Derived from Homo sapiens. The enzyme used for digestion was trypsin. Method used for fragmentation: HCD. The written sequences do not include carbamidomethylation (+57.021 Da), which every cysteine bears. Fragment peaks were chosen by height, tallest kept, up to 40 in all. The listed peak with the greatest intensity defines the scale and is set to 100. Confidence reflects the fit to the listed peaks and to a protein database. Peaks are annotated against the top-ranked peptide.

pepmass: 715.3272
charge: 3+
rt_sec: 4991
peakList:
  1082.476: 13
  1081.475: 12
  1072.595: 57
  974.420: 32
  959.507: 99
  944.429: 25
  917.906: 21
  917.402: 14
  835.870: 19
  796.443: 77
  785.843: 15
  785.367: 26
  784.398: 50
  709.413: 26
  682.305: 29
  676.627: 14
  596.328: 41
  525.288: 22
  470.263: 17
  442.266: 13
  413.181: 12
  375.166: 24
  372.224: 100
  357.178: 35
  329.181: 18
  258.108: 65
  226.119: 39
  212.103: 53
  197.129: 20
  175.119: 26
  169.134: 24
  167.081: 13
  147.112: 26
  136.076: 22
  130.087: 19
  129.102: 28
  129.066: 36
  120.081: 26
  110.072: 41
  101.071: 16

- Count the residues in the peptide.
  Length: 17 residues.

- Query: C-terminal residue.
  The residue is lysine (K).

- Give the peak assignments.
  y1 +K	147.11
y3 +PQ	372.22
y6 +PWE	784.40
y7 +C	944.43
y8 +H	1081.48
y13 2+	835.87
y14 2+ +Y	917.40
y15 2+ +N	974.42
y16 3+ +P	682.31
b2 +VP	197.13
y1-H2O	129.10
y1-NH3	130.09
a2	169.13
internal-PNY	375.17
internal-PWE	413.18
imm Q	101.07
imm H	110.07
imm Y	136.08
y14 2+ isotope	917.91
y8 isotope	1082.48

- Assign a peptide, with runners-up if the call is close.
  1) VPNYTSWSQHCPWEPQK (prob. 99%)